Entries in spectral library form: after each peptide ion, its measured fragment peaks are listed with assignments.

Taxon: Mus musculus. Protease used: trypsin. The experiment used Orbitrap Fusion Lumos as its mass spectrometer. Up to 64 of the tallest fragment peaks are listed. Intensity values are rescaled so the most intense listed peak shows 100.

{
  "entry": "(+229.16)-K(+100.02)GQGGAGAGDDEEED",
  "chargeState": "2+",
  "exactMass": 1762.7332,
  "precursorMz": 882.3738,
  "x": [102.055, 134.045, 178.326, 195.076, 213.087, 217.082, 227.066, 230.170, 231.061, 231.097, 241.082, 244.092, 245.077, 259.092, 288.082, 301.114, 350.695, 352.113, 356.109, 359.119, 360.104, 374.119, 376.194, 376.276, 379.205, 398.130, 399.115, 414.724, 415.250, 416.141, 417.125, 434.229, 443.235, 458.281, 515.302, 518.314, 527.173, 530.277, 532.329, 555.772, 613.285, 615.367, 643.361, 677.311, 700.383, 729.409, 740.376, 755.388, 757.404, 783.382, 800.445, 828.441, 854.456, 857.467, 885.462, 893.388, 928.504, 942.399, 956.499, 1013.520, 1128.548, 1243.573, 1344.621, 1372.615],
  "intensity": [10.2, 28.1, 17.3, 7.2, 8.9, 10.7, 13.2, 45.3, 6.9, 8.5, 36.2, 10.2, 90.5, 21.3, 22.4, 8.9, 8.2, 8.1, 18.4, 7.9, 8.7, 27.2, 15.0, 7.1, 23.3, 8.5, 9.6, 15.8, 7.4, 12.5, 8.3, 8.4, 14.5, 97.6, 26.3, 8.2, 8.0, 17.1, 9.6, 8.6, 12.2, 38.5, 86.4, 10.5, 40.0, 13.0, 7.1, 9.6, 80.9, 10.7, 66.5, 92.2, 12.4, 9.0, 100.0, 7.8, 46.1, 12.0, 78.3, 24.7, 40.3, 28.5, 8.6, 18.3],
  "ion": ["immonium E", "y1", "", "", "", "", "", "cleaved tag", "DD internal", "EE-CO internal", "EE-H2O internal", "AGD internal", "y2-H2O", "EE internal", "GDD internal", "GAGD internal", "", "", "", "AGDD internal", "DDE internal", "y3-H2O", "", "", "", "", "", "", "", "", "GDDE internal", "b7-H2O(2+)", "b7(2+)", "b1", "b2", "", "", "", "", "b10-H2O(2+)", "b11-H2O(2+)", "a3", "b3", "", "b4", "a5", "b5-NH3", "", "b5", "", "a6", "b6", "", "a7", "b7", "", "a8", "", "b8", "b9", "b10", "b11", "a12", "b12"]
}
Est. probability: 90%

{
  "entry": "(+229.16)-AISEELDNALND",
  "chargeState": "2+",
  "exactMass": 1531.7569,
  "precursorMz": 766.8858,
  "x": [102.055, 120.081, 157.133, 158.045, 158.092, 178.324, 185.055, 186.087, 197.128, 203.066, 212.066, 229.118, 230.077, 230.170, 231.061, 248.087, 273.212, 301.114, 301.207, 306.681, 343.161, 343.254, 344.145, 361.172, 369.177, 376.275, 380.208, 386.296, 414.291, 429.265, 436.749, 442.322, 447.313, 473.328, 483.313, 501.323, 523.344, 558.309, 577.798, 586.803, 602.370, 612.356, 615.330, 630.365, 652.386, 653.868, 657.449, 731.413, 741.397, 758.408, 759.408, 780.444, 844.498, 854.480, 872.492, 969.508, 987.518, 1004.545, 1073.566, 1083.550, 1084.534, 1101.561, 1144.604, 1172.598],
  "intensity": [5.0, 5.0, 3.4, 3.3, 2.8, 9.4, 7.1, 3.3, 2.9, 4.0, 2.6, 10.5, 10.3, 15.7, 12.0, 10.6, 3.4, 5.6, 12.1, 2.7, 6.5, 3.2, 11.3, 6.3, 3.0, 14.8, 5.3, 3.0, 18.2, 3.4, 4.4, 3.2, 3.0, 3.6, 2.3, 12.2, 6.7, 2.4, 4.8, 35.5, 4.3, 3.9, 3.7, 30.1, 3.4, 3.2, 4.5, 10.7, 5.2, 2.6, 100.0, 3.2, 4.5, 4.3, 24.2, 5.9, 63.8, 2.4, 4.8, 2.4, 3.1, 32.0, 3.2, 18.7],
  "ion": ["immonium E", "", "", "", "NA-CO internal", "", "", "NA internal", "", "", "", "LD internal", "y2-H2O", "cleaved tag", "y2-NH3", "y2", "a1", "DNA internal", "b1", "", "y3-H2O", "", "y3-NH3", "y3", "", "", "", "a2", "b2", "", "", "", "", "a3", "b3-H2O", "b3", "", "", "", "", "a4", "b4-H2O", "", "b4", "", "", "", "a5", "b5-H2O", "", "b5", "", "a6", "b6-H2O", "b6", "b7-H2O", "b7", "", "a8", "b8-H2O", "b8-NH3", "b8", "a9", "b9"]
}
Est. probability: 99%